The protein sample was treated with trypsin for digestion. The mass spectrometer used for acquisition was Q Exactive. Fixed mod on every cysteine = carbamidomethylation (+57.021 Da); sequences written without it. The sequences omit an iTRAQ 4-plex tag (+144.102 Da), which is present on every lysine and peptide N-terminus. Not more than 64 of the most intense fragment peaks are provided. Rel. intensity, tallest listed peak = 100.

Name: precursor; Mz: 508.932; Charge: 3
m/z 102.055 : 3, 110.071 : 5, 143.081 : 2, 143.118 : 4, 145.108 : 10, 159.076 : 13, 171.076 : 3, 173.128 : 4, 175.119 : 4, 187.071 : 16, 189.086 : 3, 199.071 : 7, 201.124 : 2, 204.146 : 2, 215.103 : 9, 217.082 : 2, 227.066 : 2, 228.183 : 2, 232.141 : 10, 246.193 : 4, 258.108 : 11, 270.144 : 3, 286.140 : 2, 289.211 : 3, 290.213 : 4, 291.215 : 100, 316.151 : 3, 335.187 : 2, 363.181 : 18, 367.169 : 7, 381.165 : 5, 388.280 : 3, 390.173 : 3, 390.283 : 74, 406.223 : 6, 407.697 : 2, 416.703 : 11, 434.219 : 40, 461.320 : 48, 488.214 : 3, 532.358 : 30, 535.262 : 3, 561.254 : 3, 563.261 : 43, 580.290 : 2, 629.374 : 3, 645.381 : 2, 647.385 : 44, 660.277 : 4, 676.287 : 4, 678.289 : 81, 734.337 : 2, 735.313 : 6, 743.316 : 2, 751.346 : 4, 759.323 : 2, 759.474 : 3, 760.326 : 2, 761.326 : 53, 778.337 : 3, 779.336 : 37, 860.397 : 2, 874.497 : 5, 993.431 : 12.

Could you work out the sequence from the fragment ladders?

Neutral mass 1523.774 Da (precursor m/z 508.932, 3+).

y series from the C-terminal end, starting value H2O + H+ (19.018):
y1 291.215: +272.197 = K(+144.10)
y2 390.283: +99.068 = V
y3 461.320: +71.037 = A
y4 532.358: +71.038 = A
y5 647.385: +115.027 = D
End of the y ladder to MH+: 877.40 = a gap, left open

b ladder from the N-terminus, baseline proton = 1.007:
b1 232.141: +231.134 = S with the terminal +144.10
b2 363.181: +131.040 = M
b3 434.219: +71.038 = A
b4 563.261: +129.042 = E
b5 678.289: +115.028 = D
b6 779.336: +101.047 = T
b8 993.431: +214.095 = tentatively D + V, order unknown

b 779.336 plus y 647.385 differs from the neutral mass plus two protons by 99.07 = V

The matched sequence, SMAEDTVDAAVK, has a theoretical mass of 1523.774 Da.

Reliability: high, 99%
Peak labels:
291.215  y1
390.283  y2
461.320  y3
532.358  y4
647.385  y5
232.141  b1
363.181  b2
434.219  b3
563.261  b4
678.289  b5
779.336  b6
993.431  b8
629.374  y5-18
660.277  b5-18
761.326  b6-18
860.397  b7-18
204.146  a1
335.187  a2
406.223  a3
751.346  a6
143.081  int(AA)
159.076  int(DA-28)
173.128  int(TV-28)
187.071  int(DA)
189.086  int(DT-28)
199.071  int(DT-18)
201.124  int(TV)
215.103  int(VD)
217.082  int(DT)
258.108  int(DAA)
286.140  int(VDA)
316.151  int(DTV)
102.055  imm(E)
145.108  whole tag